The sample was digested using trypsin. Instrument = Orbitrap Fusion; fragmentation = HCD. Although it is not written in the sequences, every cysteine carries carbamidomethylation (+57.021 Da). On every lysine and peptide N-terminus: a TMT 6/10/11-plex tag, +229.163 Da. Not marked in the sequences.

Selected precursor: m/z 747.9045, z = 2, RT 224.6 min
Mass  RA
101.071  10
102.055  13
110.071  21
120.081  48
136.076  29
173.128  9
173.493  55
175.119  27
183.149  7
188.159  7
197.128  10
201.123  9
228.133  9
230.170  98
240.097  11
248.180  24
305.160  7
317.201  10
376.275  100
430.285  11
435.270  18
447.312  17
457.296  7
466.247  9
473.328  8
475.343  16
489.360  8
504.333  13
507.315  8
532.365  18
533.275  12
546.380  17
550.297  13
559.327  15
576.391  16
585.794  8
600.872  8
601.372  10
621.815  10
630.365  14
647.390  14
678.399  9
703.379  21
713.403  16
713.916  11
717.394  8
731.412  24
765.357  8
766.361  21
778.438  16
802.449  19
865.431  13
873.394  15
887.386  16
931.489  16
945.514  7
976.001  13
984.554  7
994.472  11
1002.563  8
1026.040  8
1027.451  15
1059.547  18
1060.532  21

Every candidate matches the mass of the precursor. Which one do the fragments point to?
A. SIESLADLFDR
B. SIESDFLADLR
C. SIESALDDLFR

SIESALDDLFR, labeled C.

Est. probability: 95%
Fragment matches: 175.119 (y1 +R), 435.270 (y3 +LF), 550.297 (y4 +D), 317.201 (b1 +S), 430.285 (b2 +I), 559.327 (b3 +E), 717.394 (b5 +SA), 945.514 (b7 +LD), 1060.532 (b8 +D), 305.160 (y2-NH3), 533.275 (y4-NH3), 102.055 (imm E), 120.081 (imm F), 230.170 (tag ion)